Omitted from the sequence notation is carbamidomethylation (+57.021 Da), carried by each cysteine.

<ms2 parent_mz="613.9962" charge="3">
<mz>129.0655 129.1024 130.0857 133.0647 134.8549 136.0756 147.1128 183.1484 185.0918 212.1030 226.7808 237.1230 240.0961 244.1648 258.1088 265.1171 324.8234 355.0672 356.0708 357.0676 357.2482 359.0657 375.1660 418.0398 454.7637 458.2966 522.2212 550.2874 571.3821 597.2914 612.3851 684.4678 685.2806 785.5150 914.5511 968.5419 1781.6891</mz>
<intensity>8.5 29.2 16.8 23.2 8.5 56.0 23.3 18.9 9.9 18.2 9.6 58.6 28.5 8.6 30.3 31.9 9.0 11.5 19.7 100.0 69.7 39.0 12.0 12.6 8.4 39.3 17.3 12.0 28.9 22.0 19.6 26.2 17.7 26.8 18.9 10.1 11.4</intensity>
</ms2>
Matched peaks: 147.1128 = y1 +K | 357.2482 = y3 +PL | 458.2966 = y4 +T | 571.3821 = y5 +L | 684.4678 = y6 +I | 785.5150 = y7 +T | 914.5511 = y8 +E | 265.1171 = b2 +TY | 522.2212 = b4 +EQ | 685.2806 = b5 +Y | 129.1024 = y1-H2O | 130.0857 = y1-NH3 | 237.1230 = a2 | 240.0961 = int. EQ-H2O | 258.1088 = int. EQ | 136.0756 = imm. Y
Candidates:
1. TYEQYLQETILTPLK, 99%
Calculated monoisotopic mass: 1838.9666 Da; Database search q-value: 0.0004; Protein match: Beta-lactamase peptidase family S12 (Fjoh_0500, A5FMN5); Measured neutral mass: 1838.967 Da; Order not shown by the fragments: T1-Y2, E3-Q4, L6-Q7, P13-L14

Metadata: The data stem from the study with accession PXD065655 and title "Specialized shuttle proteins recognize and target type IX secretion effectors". The biological source of the sample is Flavobacterium johnsoniae. Sample details: strain: CJ1827 (streptomycin-resistant derivative of ATCC 17061); material: cell lysate; medium: Casitone Yeast Extract (CYE); extract: anti-GFP co-immunoprecipitation after DSSO cross-linking. Proteins were proteolysed with trypsin. MS instrument: Q Exactive Plus. The software merged each recognised isotope cluster into one peak at charge 1.